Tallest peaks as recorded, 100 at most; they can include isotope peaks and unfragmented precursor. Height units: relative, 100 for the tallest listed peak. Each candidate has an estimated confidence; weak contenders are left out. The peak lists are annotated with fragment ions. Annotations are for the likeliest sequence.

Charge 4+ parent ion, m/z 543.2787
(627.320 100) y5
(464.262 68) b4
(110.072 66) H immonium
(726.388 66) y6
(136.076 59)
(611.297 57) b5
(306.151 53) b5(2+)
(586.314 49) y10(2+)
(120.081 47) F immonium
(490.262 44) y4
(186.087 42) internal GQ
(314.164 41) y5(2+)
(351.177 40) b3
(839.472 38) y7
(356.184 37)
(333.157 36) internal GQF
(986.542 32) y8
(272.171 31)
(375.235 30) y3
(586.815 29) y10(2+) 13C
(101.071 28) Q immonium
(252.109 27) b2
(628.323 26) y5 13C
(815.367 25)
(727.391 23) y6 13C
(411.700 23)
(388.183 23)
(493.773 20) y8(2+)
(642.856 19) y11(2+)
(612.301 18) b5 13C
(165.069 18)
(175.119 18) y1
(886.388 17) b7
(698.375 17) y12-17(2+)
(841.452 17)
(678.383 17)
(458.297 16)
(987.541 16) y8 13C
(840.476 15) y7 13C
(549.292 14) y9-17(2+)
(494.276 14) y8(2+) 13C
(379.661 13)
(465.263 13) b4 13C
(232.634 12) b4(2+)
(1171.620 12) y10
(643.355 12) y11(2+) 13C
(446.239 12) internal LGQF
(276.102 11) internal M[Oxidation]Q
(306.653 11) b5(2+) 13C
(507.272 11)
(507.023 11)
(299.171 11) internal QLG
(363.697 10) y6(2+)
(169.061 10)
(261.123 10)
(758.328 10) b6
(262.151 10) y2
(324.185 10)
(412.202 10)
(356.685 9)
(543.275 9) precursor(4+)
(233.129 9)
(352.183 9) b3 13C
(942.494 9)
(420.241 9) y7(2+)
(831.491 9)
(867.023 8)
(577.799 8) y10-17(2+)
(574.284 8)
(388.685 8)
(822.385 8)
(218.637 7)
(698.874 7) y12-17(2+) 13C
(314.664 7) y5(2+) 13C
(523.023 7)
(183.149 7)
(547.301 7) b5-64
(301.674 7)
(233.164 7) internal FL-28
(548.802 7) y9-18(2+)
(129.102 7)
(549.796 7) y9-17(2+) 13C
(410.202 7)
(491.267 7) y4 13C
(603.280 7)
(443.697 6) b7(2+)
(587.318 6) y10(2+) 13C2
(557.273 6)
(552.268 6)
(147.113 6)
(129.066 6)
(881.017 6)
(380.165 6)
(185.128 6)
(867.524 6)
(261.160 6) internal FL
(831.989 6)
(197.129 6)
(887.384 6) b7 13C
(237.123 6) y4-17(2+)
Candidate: HNVLM[Oxidation]M[Oxidation]QLGQFLVHDISR
Match confidence: 99%
Modified residues: oxidation on M5 and oxidation on M6
Monoisotopic mass: 2169.0823 Da
Explained intensity: 72%
Observed mass: 2169.086 Da
Order taken from the database: H1-N2, G9-Q10

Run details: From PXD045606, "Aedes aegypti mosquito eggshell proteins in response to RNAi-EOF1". The sample under study is from Aedes aegypti aegypti. Aedes aegypti females were injected with dsRNA against eggshell organizing factor 1 (EOF1) or a firefly luciferase control, then blood fed. Eggshells from mature follicles were isolated and their proteins compared by proteomics to find proteins changed by EOF1 knockdown. Conditions of this sample: material: eggshell from mature ovarian follicles; extract: 6 M guanidine hydrochloride extraction, gel band; time: 4 days after blood meal. Enzymatic digestion was performed using trypsin. Spectra from Q Exactive Plus.